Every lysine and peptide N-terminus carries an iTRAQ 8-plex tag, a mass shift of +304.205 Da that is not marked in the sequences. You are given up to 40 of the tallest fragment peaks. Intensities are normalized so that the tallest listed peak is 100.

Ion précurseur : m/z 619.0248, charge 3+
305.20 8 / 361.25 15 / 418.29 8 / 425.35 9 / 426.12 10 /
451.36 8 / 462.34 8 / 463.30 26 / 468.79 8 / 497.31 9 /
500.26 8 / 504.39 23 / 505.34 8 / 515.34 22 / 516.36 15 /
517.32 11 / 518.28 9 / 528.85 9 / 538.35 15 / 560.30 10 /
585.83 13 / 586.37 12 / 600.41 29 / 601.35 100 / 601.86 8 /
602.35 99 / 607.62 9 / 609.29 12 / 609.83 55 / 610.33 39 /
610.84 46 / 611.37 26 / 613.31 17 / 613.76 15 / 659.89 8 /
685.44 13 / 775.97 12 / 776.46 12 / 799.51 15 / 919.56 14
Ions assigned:
504.39 → y6^2
613.31 → p-18^3
538.35 → y2
799.51 → y4
919.56 → b6
685.44 → y3
585.83 → b8^2
586.37 → b3
528.85 → b7^2
468.79 → y5^2
451.36 → y1
418.29 → b1
Hits:
* IAPYVAHNFSK (90%)
Modifications: only the fixed ones | Calculated monoisotopic mass: 1854.0613 Da | Precursor error: -4.7 ppm | Explained intensity: 20% | Bond coverage: 8 of 10 | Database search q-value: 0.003 | Protein: Pyruvate carboxylase, mitochondrial (PC, P11498) | Protein positions: 590-600 | Protein's organism: Homo sapiens | Observed mass: 1854.053 Da

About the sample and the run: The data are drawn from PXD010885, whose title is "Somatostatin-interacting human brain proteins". Species sampled: Homo sapiens. Affinity capture interactome study identifying human brain proteins that bind somatostatin. Biotinylated SST28, SST14 and a truncated control peptide (SST14Δ7–10) were used as baits on streptavidin beads with frontal lobe extracts from three non-dementia brains; eluates were iTRAQ 8-plex labelled and pooled for relative quantitation. Digestion protease: trypsin. The peptide ions were fragmented by CID; the mass spectrometer was Orbitrap Fusion ETD. Low-resolution MS/MS; allow 0.5 m/z on fragment masses.